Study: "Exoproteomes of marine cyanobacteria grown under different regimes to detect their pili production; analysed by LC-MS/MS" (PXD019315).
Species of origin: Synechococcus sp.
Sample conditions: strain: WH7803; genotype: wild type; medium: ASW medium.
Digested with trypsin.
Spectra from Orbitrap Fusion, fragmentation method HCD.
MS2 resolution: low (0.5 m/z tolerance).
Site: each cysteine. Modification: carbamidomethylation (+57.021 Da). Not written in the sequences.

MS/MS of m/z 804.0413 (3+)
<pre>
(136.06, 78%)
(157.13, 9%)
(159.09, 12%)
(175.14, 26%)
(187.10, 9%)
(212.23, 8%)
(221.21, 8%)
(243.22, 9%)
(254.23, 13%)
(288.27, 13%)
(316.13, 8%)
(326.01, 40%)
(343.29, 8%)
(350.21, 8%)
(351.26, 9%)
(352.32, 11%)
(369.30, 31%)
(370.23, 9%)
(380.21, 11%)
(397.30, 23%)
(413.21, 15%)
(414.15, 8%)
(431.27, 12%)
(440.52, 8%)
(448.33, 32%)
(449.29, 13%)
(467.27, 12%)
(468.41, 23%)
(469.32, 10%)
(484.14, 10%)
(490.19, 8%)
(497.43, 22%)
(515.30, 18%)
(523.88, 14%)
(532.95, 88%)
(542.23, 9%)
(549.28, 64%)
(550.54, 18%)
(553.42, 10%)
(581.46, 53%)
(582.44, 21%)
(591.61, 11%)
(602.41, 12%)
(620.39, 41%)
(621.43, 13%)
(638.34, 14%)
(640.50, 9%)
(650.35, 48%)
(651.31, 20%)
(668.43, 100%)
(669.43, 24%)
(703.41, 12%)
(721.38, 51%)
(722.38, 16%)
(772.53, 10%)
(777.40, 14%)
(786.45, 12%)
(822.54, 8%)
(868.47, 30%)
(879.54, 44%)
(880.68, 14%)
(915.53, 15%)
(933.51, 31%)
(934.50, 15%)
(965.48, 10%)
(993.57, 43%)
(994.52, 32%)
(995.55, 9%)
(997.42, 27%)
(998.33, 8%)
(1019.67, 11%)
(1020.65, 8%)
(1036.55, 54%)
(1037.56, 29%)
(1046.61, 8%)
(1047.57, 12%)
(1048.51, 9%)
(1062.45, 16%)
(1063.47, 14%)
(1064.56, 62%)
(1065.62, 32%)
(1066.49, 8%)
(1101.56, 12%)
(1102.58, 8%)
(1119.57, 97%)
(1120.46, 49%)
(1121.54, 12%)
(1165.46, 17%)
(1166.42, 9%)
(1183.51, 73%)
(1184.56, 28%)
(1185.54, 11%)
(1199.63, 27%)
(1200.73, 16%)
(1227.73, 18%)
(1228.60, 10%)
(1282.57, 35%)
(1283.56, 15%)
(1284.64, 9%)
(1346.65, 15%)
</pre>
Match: RPDVISPGGNAYGEEM[Oxidation]TATCLR (confidence 99%)
Theoretical neutral mass: 2409.1053 Da; Error: -1.3 ppm; Backbone bonds with an ion: 18 of 21; Source protein: Allophycocyanin (C7K08_03695, A0A2P7EG80); Residues: 62-83; Precursor neutral mass: 2409.102 Da
Identified fragments: 136.06 [immonium Y]; 157.13 [y1-H2O]; 175.14 [y1]; 254.23 [b2]; 288.27 [y2]; 351.26 [b3-H2O]; 369.30 [b3]; 370.23 [b3 M+1]; 440.52 [b9++]; 448.33 [y3]; 449.29 [y3 M+1]; 468.41 [b4]; 497.43 [b10++]; 523.88 [b11-H2O++]; 532.95 [b11++]; 549.28 [y4]; 553.42 [a5]; 581.46 [b5]; 582.44 [b5 M+1]; 602.41 [y5-H2O]; 620.39 [y5]; 621.43 [y5 M+1]; 668.43 [b6]; 669.43 [b6 M+1]; 703.41 [y6-H2O]; 721.38 [y6]; 722.38 [y6 M+1]; 822.54 [b8]; 868.47 [y7]; 879.54 [b9]; 880.68 [b9 M+1]; 915.53 [y17++]; 993.57 [b10]; 994.52 [b10 M+1]; 997.42 [y8]; 998.33 [y8 M+1]; 1046.61 [b11-H2O]; 1064.56 [b11]; 1065.62 [b11 M+1]; 1183.51 [y10]; 1184.56 [y10 M+1]; 1227.73 [b12]; 1228.60 [b12 M+1]; 1346.65 [y11]